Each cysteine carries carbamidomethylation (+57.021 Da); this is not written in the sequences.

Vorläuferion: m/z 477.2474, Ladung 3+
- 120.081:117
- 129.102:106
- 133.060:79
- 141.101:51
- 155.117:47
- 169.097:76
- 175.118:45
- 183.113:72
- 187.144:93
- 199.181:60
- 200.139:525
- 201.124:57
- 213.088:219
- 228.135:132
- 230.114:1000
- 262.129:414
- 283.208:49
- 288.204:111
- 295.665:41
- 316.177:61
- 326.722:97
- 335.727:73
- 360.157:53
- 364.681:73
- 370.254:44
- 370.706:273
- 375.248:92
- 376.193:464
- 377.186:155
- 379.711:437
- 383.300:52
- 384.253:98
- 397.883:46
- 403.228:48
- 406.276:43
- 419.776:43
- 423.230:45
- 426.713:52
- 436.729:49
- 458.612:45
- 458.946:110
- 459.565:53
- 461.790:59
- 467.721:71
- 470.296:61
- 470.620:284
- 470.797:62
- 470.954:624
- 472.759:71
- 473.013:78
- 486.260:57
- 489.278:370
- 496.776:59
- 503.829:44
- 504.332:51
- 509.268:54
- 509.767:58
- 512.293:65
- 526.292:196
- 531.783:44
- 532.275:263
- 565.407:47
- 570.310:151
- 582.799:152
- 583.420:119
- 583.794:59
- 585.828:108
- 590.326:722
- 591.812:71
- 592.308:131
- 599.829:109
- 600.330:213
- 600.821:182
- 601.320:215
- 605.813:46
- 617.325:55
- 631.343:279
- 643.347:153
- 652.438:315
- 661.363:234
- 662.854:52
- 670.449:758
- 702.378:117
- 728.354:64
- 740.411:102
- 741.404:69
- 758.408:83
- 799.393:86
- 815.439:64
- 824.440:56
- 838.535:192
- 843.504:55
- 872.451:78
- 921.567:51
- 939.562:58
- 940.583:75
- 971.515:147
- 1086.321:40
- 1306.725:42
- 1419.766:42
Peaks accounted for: 631.343 -> y5 | 532.275 -> y4 | 702.378 -> y6 | 288.204 -> y2 | 799.393 -> b7 | 364.681 -> b6^2 | 728.354 -> b6 | 316.177 -> y5^2 | 403.228 -> y3 | 175.118 -> y1
Leading candidate: DKLDQQAVEDLR
Confidence in the match: 0.90
Monoisotopic mass: 1428.7209 Da | Precursor error: -0.3 ppm | Bonds covered: 6 of 11 | Taxon: Schizosaccharomyces pombe | Stretches of unproven order: D1-Q6

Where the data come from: The analysed material came from Schizosaccharomyces pombe. Experimental condition: strain: h- cwf28-TAP::KanMX4; genotype: Cwf28 C-terminally TAP-tagged; material: tandem affinity purification eluate from cells; treatment: bait: Cwf28-TAP; medium: YE + 5S, 32 °C; extract: tandem affinity purification, tryptic digest. Digested with trypsin. Measured on LTQ Orbitrap Elite (HCD).